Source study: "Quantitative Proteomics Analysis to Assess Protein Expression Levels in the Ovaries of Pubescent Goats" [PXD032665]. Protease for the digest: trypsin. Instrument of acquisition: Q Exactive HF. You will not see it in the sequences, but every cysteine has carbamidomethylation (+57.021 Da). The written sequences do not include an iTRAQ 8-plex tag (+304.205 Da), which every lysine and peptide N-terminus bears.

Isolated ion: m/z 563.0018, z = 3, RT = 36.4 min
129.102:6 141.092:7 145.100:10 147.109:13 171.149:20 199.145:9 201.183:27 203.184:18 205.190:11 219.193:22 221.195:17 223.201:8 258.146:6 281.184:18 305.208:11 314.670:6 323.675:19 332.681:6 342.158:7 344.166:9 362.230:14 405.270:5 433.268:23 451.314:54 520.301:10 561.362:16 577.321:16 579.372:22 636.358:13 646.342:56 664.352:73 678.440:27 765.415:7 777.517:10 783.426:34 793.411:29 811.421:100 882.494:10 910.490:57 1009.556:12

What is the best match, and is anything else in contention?
GASGSFVVVQK [almost certain]

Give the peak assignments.
171.149 = int(VV-CO) | 199.145 = int(VV) | 362.230 = b(1) | 405.270 = a(2) | 433.268 = b(2) | 451.314 = y(1) | 520.301 = b(3) | 561.362 = y(2)-H2O | 577.321 = b(4) | 579.372 = y(2) | 636.358 = a(5) | 646.342 = b(5)-H2O | 664.352 = b(5) | 678.440 = y(3) | 777.517 = y(4) | 783.426 = a(6) | 793.411 = b(6)-H2O | 811.421 = b(6) | 882.494 = a(7) | 910.490 = b(7) | 1009.556 = b(8)

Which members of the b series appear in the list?
b1, b2, b3, b4, b5, b6, b7 and b8.